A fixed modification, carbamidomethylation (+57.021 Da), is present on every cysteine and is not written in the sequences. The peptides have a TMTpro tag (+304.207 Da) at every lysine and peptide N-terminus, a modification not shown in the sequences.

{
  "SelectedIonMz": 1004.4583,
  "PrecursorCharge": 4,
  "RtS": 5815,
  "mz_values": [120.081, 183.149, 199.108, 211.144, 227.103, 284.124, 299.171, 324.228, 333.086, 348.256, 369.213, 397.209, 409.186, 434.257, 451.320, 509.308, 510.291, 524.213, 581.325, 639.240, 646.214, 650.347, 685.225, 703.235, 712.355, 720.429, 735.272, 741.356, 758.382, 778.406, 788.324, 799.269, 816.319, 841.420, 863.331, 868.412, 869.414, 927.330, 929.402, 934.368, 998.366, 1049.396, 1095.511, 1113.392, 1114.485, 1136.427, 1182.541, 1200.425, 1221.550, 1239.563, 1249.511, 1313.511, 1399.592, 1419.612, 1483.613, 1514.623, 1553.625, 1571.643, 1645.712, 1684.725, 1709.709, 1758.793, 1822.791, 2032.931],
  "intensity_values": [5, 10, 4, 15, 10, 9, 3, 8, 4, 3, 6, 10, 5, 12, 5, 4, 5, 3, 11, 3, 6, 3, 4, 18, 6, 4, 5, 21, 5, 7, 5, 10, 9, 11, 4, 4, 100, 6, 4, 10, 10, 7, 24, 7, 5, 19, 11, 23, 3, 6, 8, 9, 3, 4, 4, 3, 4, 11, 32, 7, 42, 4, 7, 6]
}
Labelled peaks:
m/z 409.186: y3
m/z 524.213: y4
m/z 639.240: y5
m/z 799.269: y6
m/z 927.330: y7
m/z 998.366: y8
m/z 1113.392: y9
m/z 1200.425: y10
m/z 1313.511: y11
m/z 1483.613: y13
m/z 1709.709: y15
m/z 1822.791: y16
m/z 2032.931: y18
m/z 434.257: b1
m/z 581.325: b2
m/z 741.356: b3
m/z 869.414: b4
m/z 1095.511: b6
m/z 1182.541: b7
m/z 1239.563: b8
m/z 1399.592: b9
m/z 1514.623: b10
m/z 1571.643: b11
m/z 1684.725: b12
m/z 735.272: y6-CH4SO
m/z 863.331: y7-CH4SO
m/z 934.368: y8-CH4SO
m/z 1049.396: y9-CH4SO
m/z 1136.427: y10-CH4SO
m/z 1249.511: y11-CH4SO
m/z 1419.612: y13-CH4SO
m/z 1645.712: y15-CH4SO
m/z 1758.793: y16-CH4SO
m/z 1221.550: b8-H2O
m/z 1553.625: b11-H2O
m/z 841.420: a4
m/z 183.149: int PL-CO
m/z 199.108: int PE-CO
m/z 211.144: int PL
m/z 227.103: int PE
m/z 284.124: int PEG
m/z 299.171: int LGQ
m/z 324.228: int PLL
m/z 333.086: int GCD
m/z 397.209: int LPEG
m/z 510.291: int PEGLI
m/z 646.214: int PESGCD
m/z 120.081: Imm-F
Possible peptides:
#1 EFCQPESGCDGLLGQPLLPEGLISDAQCDDSM[+15.9949]R	confident
Modifications: oxidation on M32; Error: -0.9 ppm; Explained intensity: 86%; Backbone bonds with an ion: 24 of 32; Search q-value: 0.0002; Source protein: Similar to 3110080A02Rik protein (Predicted) (Ttpal, A6JX39); Taxon: Rattus norvegicus; Measured neutral mass: 4013.804 Da; Residues whose order the peaks leave open: P5-E6, L13-Q15, P16-L17, P19-E20, G21-L22, S31-R33

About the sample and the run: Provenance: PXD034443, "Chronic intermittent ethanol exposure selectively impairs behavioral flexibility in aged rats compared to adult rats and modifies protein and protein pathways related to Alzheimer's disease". In terms of species, the sample is from Rattus norvegicus. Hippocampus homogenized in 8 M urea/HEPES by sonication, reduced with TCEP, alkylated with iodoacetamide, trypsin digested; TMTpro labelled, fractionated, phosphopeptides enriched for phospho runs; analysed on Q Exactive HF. The sample: material: hippocampus; time: aged (70 weeks old at start); tmt mix: ethanol gavage and water gavage rats; fraction: 16. Enzymatic digestion was performed using trypsin. Measured on Q Exactive HF.